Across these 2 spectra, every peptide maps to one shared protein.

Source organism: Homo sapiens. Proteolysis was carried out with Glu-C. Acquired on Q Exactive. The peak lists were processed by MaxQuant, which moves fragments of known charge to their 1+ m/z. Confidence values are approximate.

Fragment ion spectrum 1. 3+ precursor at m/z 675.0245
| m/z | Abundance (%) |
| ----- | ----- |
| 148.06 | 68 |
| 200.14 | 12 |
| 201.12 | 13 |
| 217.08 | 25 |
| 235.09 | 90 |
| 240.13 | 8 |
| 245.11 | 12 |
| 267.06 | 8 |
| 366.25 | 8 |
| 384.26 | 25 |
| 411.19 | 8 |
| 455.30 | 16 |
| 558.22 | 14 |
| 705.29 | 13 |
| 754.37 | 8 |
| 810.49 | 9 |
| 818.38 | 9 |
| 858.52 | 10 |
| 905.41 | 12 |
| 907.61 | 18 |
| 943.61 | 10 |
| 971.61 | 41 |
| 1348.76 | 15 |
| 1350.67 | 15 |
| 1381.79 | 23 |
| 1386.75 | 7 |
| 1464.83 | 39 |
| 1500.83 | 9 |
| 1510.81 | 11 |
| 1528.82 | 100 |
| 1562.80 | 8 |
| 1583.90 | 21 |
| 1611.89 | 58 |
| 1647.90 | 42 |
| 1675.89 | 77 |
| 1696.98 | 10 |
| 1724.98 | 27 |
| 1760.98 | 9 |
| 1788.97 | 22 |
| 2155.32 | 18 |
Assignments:
- 1528.82: b(14)
- 235.09: y(2)
- 1675.89: b(15)
- 148.06: y(1)
- 1611.89: b(15)-64
- 1647.90: a(15)
- 971.61: b(9)
- 1464.83: b(14)-64
- 1724.98: b(16)-64
- 217.08: y(2)-18
- 384.26: b(4)
- 1381.79: b(13)
- 1788.97: b(16)
- 907.61: b(9)-64
- 455.30: b(5)
- 558.22: PPSEM(ox) internal
- 201.12: LS internal
- 705.29: PPSEM(ox)F internal
- 200.14: AK internal
- 1510.81: b(14)-18
- 943.61: a(9)
- 858.52: b(8)
- 1760.98: a(16)
- 1500.83: a(14)
- 411.19: PPSE internal
- 366.25: b(4)-18
What it could be: {"AAKLAKM(ox)KIPPSEM(ox)FLSE": "99%"}

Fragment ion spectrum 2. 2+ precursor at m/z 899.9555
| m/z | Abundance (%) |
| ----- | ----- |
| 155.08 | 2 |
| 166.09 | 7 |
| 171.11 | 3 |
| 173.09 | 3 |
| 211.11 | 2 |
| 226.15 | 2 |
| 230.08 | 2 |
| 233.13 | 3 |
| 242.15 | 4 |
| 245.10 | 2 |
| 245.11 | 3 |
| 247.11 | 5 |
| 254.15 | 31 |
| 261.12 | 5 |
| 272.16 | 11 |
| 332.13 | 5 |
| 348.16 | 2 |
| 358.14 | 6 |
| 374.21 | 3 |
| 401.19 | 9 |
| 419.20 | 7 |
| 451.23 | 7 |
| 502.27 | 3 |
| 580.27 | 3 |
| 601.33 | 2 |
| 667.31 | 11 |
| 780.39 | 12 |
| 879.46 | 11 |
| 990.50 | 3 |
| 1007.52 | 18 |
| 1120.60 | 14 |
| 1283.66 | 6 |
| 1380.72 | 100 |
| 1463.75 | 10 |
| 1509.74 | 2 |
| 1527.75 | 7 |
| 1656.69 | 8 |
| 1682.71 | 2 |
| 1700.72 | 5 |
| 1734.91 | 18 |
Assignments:
- 1380.72: y(11)
- 254.15: b(3)-18
- 1007.52: y(8)
- 1120.60: y(9)
- 780.39: y(6)
- 879.46: y(7)
- 667.31: y(5)
- 272.16: b(3)
- 1463.75: y(12)-64
- 401.19: b(4)-18
- 419.20: b(4)
- 451.23: y(3)
- 1527.75: y(12)
- 1283.66: y(10)
- 247.11: VM(ox) internal
- 261.12: PY internal
- 242.15: LQ internal
- 374.21: PYL internal
- 233.13: PY-28 internal
- 580.27: y(4)
- 502.27: PYLQ internal
- 173.09: b(2)
- 990.50: y(8)-17
- 601.33: PYLQV internal
- 155.08: b(2)-18
- 348.16: TVM(ox) internal
- 245.10: M(ox)P internal
- 1509.74: y(12)-18
What it could be: {"ATVM(ox)PYLQVLSEFRE": "99%"}

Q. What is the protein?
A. Cysteine--tRNA ligase, cytoplasmic (CARS1, P49589).

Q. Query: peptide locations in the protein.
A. ATVMPYLQVLSEFRE (582-596), AAKLAKMKIPPSEMFLSE (677-694).

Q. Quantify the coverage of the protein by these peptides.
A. In residues: 33 of 748, or 4%.